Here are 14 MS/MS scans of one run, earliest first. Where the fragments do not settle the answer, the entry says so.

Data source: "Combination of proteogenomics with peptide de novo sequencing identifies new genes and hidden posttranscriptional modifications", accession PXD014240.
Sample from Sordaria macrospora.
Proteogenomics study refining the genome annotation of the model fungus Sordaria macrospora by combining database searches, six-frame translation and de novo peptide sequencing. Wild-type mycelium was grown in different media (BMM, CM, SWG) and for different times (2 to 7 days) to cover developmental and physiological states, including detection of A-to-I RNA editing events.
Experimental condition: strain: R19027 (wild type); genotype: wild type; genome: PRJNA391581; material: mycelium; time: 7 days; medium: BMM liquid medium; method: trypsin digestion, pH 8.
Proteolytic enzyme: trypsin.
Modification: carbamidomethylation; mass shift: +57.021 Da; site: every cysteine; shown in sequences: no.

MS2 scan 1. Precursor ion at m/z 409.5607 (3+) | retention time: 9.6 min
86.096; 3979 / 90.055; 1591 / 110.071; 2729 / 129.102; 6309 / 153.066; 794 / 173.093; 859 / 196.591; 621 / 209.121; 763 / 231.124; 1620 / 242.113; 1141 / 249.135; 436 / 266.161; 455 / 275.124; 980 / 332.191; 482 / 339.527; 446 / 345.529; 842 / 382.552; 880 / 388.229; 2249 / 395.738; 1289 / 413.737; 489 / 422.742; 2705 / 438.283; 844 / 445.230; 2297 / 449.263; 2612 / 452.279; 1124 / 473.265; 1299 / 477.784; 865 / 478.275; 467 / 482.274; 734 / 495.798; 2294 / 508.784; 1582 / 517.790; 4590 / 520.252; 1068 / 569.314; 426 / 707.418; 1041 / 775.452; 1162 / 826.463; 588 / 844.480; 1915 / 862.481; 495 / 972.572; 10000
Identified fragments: 90.055 (y1+), 266.161 (b2+), 395.738 (b7++), 452.279 (b8++), 495.798 (b9++), 569.314 (b10++), 173.093 (y2-CH4SO+), 249.135 (b2-NH3+), 972.572 (b9-H2O+), 388.229 (precursor-CH4SO+++), 86.096 (immonium L/I), 110.071 (immonium H)
Peptide: KHTRPGLLSM(+15.99)A
Conf.: 99%

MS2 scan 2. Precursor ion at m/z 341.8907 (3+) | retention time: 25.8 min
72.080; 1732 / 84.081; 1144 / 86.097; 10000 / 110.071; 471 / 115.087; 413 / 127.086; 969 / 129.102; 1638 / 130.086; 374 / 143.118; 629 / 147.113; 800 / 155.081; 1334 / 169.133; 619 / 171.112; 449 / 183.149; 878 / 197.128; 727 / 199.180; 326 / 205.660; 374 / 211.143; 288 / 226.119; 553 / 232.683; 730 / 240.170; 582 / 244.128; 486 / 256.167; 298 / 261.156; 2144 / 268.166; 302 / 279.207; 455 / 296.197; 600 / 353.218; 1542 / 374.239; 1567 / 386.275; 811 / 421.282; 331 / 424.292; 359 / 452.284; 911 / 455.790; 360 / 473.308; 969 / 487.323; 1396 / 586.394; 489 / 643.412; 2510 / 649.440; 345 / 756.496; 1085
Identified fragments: 147.113 (y1+), 386.275 (y3+), 473.308 (y4+), 586.394 (y5+), 643.412 (y6+), 756.496 (y7+), 455.790 (y9++), 171.112 (b2+), 268.166 (b3+), 129.102 (y1-H2O+), 130.086 (y1-NH3+), 143.118 (a2+), 240.170 (a3+), 127.086 (int GP-CO), 155.081 (int GP), 183.149 (int PL-CO), 211.143 (int PL), 84.081 (immonium K-NH3), 86.097 (immonium L/I)
Peptide: IGPLGLSPK(+14.02)K
Conf.: 90%

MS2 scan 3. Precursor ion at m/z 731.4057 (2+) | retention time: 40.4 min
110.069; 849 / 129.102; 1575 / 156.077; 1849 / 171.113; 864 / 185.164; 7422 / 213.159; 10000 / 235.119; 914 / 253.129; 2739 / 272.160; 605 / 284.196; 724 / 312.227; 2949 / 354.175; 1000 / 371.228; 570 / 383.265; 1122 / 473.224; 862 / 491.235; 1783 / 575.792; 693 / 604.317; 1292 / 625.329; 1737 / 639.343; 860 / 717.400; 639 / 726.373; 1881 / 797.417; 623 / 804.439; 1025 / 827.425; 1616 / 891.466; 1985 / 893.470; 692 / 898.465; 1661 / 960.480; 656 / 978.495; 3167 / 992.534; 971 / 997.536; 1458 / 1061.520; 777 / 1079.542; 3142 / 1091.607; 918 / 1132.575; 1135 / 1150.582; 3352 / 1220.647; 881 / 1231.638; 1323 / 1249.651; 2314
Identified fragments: 156.077 (y1+), 253.129 (y2+), 354.175 (y3+), 491.235 (y4+), 604.317 (y5+), 717.400 (y6+), 804.439 (y7+), 891.466 (y8+), 978.495 (y9+), 1079.542 (y10+), 1150.582 (y11+), 575.792 (y11++), 1249.651 (y12+), 625.329 (y12++), 213.159 (b2+), 312.227 (b3+), 383.265 (b4+), 235.119 (y2-H2O+), 473.224 (y4-H2O+), 960.480 (y9-H2O+), 1132.575 (y11-H2O+), 1231.638 (y12-H2O+), 185.164 (a2+), 171.113 (int VA), 272.160 (int VAT), 284.196 (int IVA), 110.069 (immonium H)
Peptide: VIVATSSSLLHTPH
Conf.: 99%

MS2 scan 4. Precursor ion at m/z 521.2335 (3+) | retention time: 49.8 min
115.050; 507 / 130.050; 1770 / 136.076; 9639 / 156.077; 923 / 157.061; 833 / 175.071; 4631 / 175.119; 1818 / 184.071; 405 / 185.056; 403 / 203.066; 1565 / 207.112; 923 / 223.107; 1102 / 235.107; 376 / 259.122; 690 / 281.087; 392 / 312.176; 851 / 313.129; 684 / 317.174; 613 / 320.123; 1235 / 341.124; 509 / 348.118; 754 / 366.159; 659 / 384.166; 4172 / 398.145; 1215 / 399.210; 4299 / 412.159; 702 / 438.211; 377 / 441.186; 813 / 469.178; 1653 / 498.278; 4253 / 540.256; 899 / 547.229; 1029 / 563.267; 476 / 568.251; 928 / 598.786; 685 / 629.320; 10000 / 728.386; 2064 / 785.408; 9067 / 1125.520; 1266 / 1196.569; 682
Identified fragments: 175.119 (y1+), 312.176 (y2+), 399.210 (y3+), 498.278 (y4+), 629.320 (y5+), 728.386 (y6+), 785.408 (y7+), 1125.520 (y10+), 563.267 (y10++), 1196.569 (y11+), 598.786 (y11++), 203.066 (b2+), 185.056 (b2-H2O+), 348.118 (b3-H2O+), 175.071 (a2+), 207.112 (int YA-CO), 235.107 (int YA), 341.124 (int D(-18.01)GW), 398.145 (int D(-18.01)GWG), 412.159 (int AD(-18.01)GW), 136.076 (immonium Y)
Peptide: DSYAD(-18.01)GWGVMVSHR
Conf.: 85%
Other contenders: none of these, 15%

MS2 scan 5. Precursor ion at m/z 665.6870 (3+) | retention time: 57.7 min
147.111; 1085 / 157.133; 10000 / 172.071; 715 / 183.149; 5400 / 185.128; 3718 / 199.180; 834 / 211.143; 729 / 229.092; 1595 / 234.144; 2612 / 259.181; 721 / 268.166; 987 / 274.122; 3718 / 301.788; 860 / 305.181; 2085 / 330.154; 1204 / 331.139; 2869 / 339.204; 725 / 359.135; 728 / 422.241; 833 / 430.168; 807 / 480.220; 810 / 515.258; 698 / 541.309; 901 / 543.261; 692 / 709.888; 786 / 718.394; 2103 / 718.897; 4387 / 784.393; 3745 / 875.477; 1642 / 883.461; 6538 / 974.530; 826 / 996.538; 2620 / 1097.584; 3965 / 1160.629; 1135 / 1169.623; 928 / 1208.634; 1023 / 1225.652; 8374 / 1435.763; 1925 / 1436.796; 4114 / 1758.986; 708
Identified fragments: 147.111 (y1+), 234.144 (y2+), 305.181 (y3+), 541.309 (y5+), 784.393 (y7+), 883.461 (y8+), 996.538 (y9+), 1097.584 (y10+), 1225.652 (y12+), 1435.763 (y14+), 718.394 (y14++), 185.128 (b2+), 1208.634 (y12-NH3+), 709.888 (y14-NH3++), 543.261 (b6-NH3+), 157.133 (a2+), 172.071 (int GN), 183.149 (int PI-CO), 211.143 (int PI), 229.092 (int GNG), 268.166 (int PIG), 339.204 (int PIGA), 480.220 (int VNEH)
Peptide: ALGNGFPIGATIVNEHVASK
Conf.: 90%

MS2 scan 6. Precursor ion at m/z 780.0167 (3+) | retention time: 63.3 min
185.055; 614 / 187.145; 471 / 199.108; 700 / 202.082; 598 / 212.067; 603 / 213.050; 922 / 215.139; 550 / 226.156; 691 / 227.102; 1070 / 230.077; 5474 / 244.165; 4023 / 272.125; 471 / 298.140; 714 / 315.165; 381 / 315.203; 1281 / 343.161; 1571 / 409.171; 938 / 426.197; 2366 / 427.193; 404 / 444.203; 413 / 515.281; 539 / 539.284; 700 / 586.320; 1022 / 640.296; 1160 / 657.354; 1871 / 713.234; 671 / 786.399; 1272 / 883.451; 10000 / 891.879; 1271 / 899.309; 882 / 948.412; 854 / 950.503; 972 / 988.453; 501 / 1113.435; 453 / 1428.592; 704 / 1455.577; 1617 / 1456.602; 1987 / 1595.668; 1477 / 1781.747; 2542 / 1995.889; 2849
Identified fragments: 244.165 (y2+), 315.203 (y3+), 515.281 (y5+), 586.320 (y6+), 657.354 (y7+), 786.399 (y8+), 883.451 (y9+), 1595.668 (y16+), 1781.747 (y17+), 1995.889 (y19+), 230.077 (b2+), 343.161 (b3+), 444.203 (b4+), 226.156 (y2-H2O+), 212.067 (b2-H2O+), 213.050 (b2-NH3+), 426.197 (b4-H2O+), 539.284 (b5-H2O+), 202.082 (a2+), 315.165 (a3+), 187.145 (int LT-CO), 199.108 (int EP-CO), 215.139 (int LT), 227.102 (int EP), 272.125 (int EAA), 298.140 (int PEA)
Peptide: DNLTLWTSSDNGEPEAAAEAPK plus a sodium ion in place of a proton (+21.982 Da), site not determined
Conf.: 90%

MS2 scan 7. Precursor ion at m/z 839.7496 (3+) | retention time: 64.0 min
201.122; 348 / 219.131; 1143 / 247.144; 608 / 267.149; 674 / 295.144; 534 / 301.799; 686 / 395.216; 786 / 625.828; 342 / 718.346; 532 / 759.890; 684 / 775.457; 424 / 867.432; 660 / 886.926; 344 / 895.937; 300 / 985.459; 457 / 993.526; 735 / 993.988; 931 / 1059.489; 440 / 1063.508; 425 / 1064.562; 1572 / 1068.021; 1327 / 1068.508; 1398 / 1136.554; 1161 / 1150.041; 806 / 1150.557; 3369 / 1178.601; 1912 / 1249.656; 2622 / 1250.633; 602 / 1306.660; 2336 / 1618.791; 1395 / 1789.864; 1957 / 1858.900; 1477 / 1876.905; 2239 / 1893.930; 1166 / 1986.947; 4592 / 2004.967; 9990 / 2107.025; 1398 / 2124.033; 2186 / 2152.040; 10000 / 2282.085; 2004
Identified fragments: 219.131 (y2+), 395.216 (b3+), 775.457 (b7+), 993.526 (b9+), 1064.562 (b10+), 1178.601 (b11+), 1249.656 (b12+), 1306.660 (b13+), 1618.791 (b16+), 1789.864 (b18+), 1876.905 (b19+), 2004.967 (b20+), 2152.040 (b21+), 1150.041 (b22++), 201.122 (y2-H2O+), 886.926 (b18-NH3++), 1858.900 (b19-H2O+), 1986.947 (b20-H2O+), 993.988 (b20-H2O++), 1068.021 (b21-NH3++), 2282.085 (b22-NH3+), 2124.033 (a21+), 247.144 (int FV), 267.149 (int FF-CO), 295.144 (int FF)
Peptide: HTRPGLLSMANAGPNTNGSQFFVT
Conf.: 99%

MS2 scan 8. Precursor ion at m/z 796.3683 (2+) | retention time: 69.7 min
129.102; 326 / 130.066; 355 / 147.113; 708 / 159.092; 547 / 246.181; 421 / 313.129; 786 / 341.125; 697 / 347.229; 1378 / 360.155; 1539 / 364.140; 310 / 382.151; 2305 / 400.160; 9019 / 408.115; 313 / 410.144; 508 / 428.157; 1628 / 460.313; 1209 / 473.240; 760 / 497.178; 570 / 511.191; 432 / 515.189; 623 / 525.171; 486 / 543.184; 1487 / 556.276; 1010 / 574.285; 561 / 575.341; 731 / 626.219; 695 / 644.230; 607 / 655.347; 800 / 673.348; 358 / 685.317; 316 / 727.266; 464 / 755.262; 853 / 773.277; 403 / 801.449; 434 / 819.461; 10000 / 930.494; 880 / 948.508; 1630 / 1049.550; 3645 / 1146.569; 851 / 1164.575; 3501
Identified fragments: 147.113 (y1+), 246.181 (y2+), 347.229 (y3+), 460.313 (y4+), 575.341 (y5+), 819.461 (y7+), 948.508 (y8+), 1049.550 (y9+), 1164.575 (y10+), 428.157 (b4+), 543.184 (b5+), 644.230 (b6+), 773.277 (b7+), 129.102 (y1-H2O+), 801.449 (y7-H2O+), 930.494 (y8-H2O+), 1146.569 (y10-H2O+), 574.285 (y10-NH3++), 410.144 (b4-H2O+), 525.171 (b5-H2O+), 626.219 (b6-H2O+), 755.262 (b7-H2O+), 400.160 (a4+), 515.189 (a5+), 341.125 (int D(-18.01)GW), 360.155 (int PFD), 473.240 (int PFDL), 159.092 (immonium W)
Peptide: SD(-18.01)GWDTEPFDLTVK
Conf.: 75%
Other contenders: S(-18.01)DGWDTEPFDLTVK, 15%
The fragments leave the site open.

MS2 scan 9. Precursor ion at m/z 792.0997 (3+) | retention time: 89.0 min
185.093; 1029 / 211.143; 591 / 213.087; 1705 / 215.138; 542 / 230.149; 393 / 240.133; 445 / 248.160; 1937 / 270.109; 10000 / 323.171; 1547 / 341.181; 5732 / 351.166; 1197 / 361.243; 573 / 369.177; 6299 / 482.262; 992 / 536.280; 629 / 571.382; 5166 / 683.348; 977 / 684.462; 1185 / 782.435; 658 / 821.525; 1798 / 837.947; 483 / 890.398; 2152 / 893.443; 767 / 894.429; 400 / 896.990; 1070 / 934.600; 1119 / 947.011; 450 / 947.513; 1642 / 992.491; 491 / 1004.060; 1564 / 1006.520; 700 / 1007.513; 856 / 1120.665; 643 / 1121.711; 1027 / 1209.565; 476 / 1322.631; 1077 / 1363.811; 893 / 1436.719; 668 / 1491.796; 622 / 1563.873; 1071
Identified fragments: 248.160 (y2+), 361.243 (y3+), 571.382 (y5+), 684.462 (y6+), 821.525 (y7+), 934.600 (y8+), 947.011 (y16++), 213.087 (b2+), 270.109 (b3+), 369.177 (b4+), 482.262 (b5+), 1007.513 (b18++), 230.149 (y2-H2O+), 351.166 (b4-H2O+), 893.443 (b16-H2O++), 185.093 (a2+), 341.181 (a4+), 211.143 (int LP), 215.138 (int IT)
Peptide: (+26.02)-EGGVITTQAENQWLHLPLITK
Conf.: 90%

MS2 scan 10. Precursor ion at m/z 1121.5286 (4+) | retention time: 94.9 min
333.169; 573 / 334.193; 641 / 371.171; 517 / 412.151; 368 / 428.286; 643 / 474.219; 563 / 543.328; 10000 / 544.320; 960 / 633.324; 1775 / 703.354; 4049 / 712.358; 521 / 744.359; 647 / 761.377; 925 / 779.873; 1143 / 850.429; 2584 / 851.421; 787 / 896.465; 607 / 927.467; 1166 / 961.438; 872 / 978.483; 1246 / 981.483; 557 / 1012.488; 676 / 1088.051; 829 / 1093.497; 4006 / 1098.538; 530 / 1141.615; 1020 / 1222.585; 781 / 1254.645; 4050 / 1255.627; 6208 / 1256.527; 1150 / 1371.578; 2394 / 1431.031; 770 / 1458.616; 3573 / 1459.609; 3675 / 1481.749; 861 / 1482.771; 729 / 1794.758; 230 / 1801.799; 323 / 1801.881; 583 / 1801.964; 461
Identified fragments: 543.328 (y4+), 703.354 (y5+), 850.429 (y6+), 978.483 (y7+), 1093.497 (y8+), 1371.578 (y10+), 1458.616 (y11+), 474.219 (b5+), 927.467 (b9+), 1141.615 (b11+), 1801.881 (b17+), 961.438 (y7-NH3+), 779.873 (b15-NH3++), 371.171 (int CPI), 1459.609 (y11+ M+1)
Peptide: SALSDPDKITLDM(+15.99)ATLIKEDFLQQN(+0.98)GYSDYDQFCPIWK
Conf.: 80%
Other contenders: none of these, 20%

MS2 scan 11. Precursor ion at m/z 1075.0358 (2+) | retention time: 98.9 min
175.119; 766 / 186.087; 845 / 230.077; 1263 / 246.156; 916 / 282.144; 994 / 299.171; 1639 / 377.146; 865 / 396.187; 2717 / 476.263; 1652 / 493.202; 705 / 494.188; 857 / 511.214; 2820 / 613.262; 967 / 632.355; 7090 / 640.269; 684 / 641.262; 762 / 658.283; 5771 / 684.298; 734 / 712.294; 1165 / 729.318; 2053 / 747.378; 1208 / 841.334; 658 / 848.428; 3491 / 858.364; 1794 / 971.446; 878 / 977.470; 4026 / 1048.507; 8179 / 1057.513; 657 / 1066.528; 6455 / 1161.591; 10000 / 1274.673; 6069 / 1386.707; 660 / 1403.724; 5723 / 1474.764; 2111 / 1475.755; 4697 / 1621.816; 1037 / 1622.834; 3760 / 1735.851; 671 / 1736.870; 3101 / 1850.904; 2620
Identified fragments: 175.119 (y1+), 246.156 (y2+), 476.263 (y4+), 632.355 (y6+), 747.378 (y7+), 848.428 (y8+), 977.470 (y9+), 1048.507 (y10+), 1161.591 (y11+), 1274.673 (y12+), 1403.724 (y13+), 1474.764 (y14+), 1621.816 (y15+), 1850.904 (y17+), 186.087 (b2+), 299.171 (b3+), 282.144 (b3-NH3+), 396.187 (b4-NH3+), 511.214 (b5-NH3+), 658.283 (b6-NH3+), 729.318 (b7-NH3+), 858.364 (b8-NH3+), 971.446 (b9-NH3+), 1066.528 (precursor-NH3++), 230.077 (int NN(+0.98)), 377.146 (int NN(+0.98)F)
Peptide: QGLNN(+0.98)FAEILAETDGVMVAR
Conf.: 80%
Other contenders: QGLN(+0.98)NFAEILAETDGVMVAR, 20%
The fragments leave the site open.

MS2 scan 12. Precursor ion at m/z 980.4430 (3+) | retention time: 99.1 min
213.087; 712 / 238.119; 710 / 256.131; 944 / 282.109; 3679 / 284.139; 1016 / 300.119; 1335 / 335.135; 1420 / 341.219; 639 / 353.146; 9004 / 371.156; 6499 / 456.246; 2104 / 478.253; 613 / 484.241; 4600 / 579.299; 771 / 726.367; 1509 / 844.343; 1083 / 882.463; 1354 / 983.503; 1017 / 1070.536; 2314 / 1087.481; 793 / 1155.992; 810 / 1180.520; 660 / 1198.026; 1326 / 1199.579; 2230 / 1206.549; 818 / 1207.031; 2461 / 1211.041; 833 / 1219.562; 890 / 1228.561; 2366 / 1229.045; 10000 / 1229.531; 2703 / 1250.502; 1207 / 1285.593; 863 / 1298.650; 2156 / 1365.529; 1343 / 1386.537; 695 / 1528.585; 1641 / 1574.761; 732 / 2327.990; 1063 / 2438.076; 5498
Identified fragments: 478.253 (y4+), 579.299 (y5+), 726.367 (y6+), 882.463 (y8+), 983.503 (y9+), 1070.536 (y10+), 1199.579 (y11+), 1298.650 (y12+), 213.087 (b2+), 300.119 (b3+), 371.156 (b4+), 484.241 (b5+), 1365.529 (b13+), 1528.585 (b14+), 2438.076 (y22-H2O+), 282.109 (b3-H2O+), 353.146 (b4-H2O+), 456.246 (a5+), 238.119 (int PSA-H2O), 256.131 (int PSA), 284.139 (int PW)
Peptide: DPSAIPWSETGADYIVESTGVFTTTEK with a calcium ion in place of two protons (+37.947 Da) (unlocalised)
Conf.: 90%

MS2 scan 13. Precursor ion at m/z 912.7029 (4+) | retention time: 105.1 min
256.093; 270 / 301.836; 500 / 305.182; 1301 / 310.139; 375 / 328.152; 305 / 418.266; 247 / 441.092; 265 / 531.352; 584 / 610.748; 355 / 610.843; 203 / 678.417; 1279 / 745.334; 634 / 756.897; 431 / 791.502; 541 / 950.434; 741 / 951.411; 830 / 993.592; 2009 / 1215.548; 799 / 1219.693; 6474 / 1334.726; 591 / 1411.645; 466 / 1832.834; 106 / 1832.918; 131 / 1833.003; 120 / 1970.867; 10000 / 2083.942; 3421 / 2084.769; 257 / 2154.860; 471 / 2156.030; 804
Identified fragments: 305.182 (y3+), 418.266 (y4+), 531.352 (y5+), 678.417 (y6+), 791.502 (y7+), 993.592 (y9+), 1219.693 (y11+), 1334.726 (y12+), 745.334 (b6+), 950.434 (b17++), 1970.867 (b18+), 2083.942 (b19+), 310.139 (int PET-H2O), 328.152 (int PET)
Peptide: DMTLHFVSNIDGTHMAEALAASDPETTLFLIASK picked at isotope +1
Conf.: 90%

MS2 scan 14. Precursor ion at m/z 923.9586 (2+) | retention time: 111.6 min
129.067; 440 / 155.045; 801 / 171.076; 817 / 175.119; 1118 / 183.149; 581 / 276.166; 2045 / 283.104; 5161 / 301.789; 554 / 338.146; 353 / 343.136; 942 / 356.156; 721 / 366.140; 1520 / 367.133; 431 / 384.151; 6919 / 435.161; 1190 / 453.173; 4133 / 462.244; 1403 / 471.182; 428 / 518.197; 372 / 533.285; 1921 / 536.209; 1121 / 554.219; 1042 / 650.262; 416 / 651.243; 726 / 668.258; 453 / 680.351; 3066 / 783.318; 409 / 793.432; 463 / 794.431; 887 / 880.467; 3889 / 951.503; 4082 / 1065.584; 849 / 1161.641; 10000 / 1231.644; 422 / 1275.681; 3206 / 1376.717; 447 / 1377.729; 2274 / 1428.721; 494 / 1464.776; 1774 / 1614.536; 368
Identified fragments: 175.119 (y1+), 276.166 (y2+), 462.244 (y3+), 533.285 (y4+), 680.351 (y5+), 793.432 (y6+), 880.467 (y7+), 951.503 (y8+), 1161.641 (y10+), 1275.681 (y11+), 155.045 (b2+), 283.104 (b3+), 384.151 (b4+), 471.182 (b5+), 783.318 (b8+), 366.140 (b4-H2O+), 453.173 (b5-H2O+), 554.219 (b6-H2O+), 668.258 (b7-H2O+), 356.156 (a4+)
Peptide: GN(-17.03)QTSTNPIASIFAWTR
Conf.: 70%
Other contenders: none of these, 30%